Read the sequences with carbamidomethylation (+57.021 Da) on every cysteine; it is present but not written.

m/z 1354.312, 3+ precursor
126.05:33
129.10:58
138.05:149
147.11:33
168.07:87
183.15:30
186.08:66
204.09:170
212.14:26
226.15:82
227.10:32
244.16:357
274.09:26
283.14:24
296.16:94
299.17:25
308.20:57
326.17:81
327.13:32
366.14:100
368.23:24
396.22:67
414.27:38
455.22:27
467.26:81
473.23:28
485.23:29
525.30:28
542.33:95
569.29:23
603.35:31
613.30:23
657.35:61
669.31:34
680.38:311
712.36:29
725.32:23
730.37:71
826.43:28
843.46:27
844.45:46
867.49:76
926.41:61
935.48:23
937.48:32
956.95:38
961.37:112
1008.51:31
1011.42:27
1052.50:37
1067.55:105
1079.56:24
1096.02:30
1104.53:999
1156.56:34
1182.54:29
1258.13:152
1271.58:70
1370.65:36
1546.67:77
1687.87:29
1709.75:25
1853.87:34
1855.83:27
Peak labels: y1 +K at 147.11, y2 +P at 244.16, y4 +GL at 414.27, y5 +Q at 542.33, y6 +D at 657.35, y8 +PL at 867.49, y10 +EC at 1156.56, y11 +D at 1271.58, y12 +V at 1370.65, y17++ at 956.95, y20++ +PPT at 1104.53, y23++ +PPL at 1258.13, b5 at 473.23, b8 +ISG at 730.37, b9 +L at 843.46, b15 at 1546.67, b18 +PPL at 1853.87, y1-H2O at 129.10, y2-H2O at 226.15, y5-NH3 at 525.30, y20-NH3++ at 1096.02, b5-H2O at 455.22, b6-NH3 at 569.29, b8-H2O at 712.36, b9-NH3 at 826.43, int. PPT at 296.16, int. QGL at 299.17, int. PPL at 308.20, int. PLD at 326.17, int. QGLP at 396.22, int. PPLPPT at 603.35
Matches: {"ASNSLISGLSQDEEDPPLPPTPMNSLVDECPLDQGLPK": 0.90}
Modified residues: only the fixed ones | Molecular formula: C173H278N44O64S2 | Explained intensity: 60% | Cleavages seen: 15 of 37 | Protein match: Exopolyphosphatase PRUNE1 (PRUNE1, Q86TP1) | Location: 390-427

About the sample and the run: Organism: Homo sapiens. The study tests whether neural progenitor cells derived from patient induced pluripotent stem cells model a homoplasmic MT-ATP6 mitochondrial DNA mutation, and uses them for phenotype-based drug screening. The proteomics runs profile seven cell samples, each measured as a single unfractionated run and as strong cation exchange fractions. Sample conditions: method: strong cation exchange fractionation; extract: strong cation exchange peptide fraction; fraction: SCX fraction 3. Protease for the digest: trypsin. Precursors were fragmented using HCD.